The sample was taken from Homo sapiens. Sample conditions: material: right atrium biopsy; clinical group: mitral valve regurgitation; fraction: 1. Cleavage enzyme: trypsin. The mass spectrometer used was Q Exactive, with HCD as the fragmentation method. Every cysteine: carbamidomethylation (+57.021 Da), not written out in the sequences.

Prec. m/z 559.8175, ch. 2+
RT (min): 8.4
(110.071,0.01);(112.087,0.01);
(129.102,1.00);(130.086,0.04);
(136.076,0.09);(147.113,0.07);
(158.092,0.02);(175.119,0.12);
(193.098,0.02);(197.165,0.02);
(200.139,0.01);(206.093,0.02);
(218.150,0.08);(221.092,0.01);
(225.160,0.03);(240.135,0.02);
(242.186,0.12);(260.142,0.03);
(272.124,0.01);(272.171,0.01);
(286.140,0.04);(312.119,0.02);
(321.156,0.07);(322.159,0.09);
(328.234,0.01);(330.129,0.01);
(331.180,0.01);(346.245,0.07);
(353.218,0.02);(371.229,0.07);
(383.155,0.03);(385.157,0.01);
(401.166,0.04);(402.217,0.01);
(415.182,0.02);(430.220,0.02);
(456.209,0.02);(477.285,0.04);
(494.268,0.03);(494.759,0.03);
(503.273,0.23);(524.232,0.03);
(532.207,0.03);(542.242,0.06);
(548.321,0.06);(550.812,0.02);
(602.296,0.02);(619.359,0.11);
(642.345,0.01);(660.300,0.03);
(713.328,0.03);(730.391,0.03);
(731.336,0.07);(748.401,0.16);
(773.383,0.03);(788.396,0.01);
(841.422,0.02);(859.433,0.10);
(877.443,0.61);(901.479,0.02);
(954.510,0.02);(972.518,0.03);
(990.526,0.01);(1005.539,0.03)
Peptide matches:
* LKEEAAMKAK - confident
Mass error: +3.5 ppm
Explained intensity: 77%
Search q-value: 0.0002
Protein match: Protein FAM162A (FAM162A, Q96A26)
Protein positions: 143-152
Taxon: Homo sapiens
Observed mass: 1117.620 Da
Residues the ladder does not order: none
Ions assigned: y1-H2O (129.102), y1-NH3 (130.086), y1 (147.113), y2-H2O (200.139), y2 (218.150), b2-NH3 (225.160), b2 (242.186), int. MK (260.142), int. EAA (272.124), int. EEA-H2O (312.119), y3-H2O (328.234), int. EEA (330.129), int. AMK (331.180), y3 (346.245), b3-H2O (353.218), b3 (371.229), int. EEAA (401.166), int. AAMK (402.217), y8-H2O++ (430.220), y4 (477.285), y9-H2O++ (494.268), y9-NH3++ (494.759), y9++ (503.273), y5 (548.321), prec-H2O++ (550.812), y6 (619.359), b6 (642.345), y7-H2O (730.391), y7 (748.401), b7 (773.383), y8-H2O (859.433), y8 (877.443), b8 (901.479), b9-H2O (954.510), b9 (972.518), y9 (1005.539)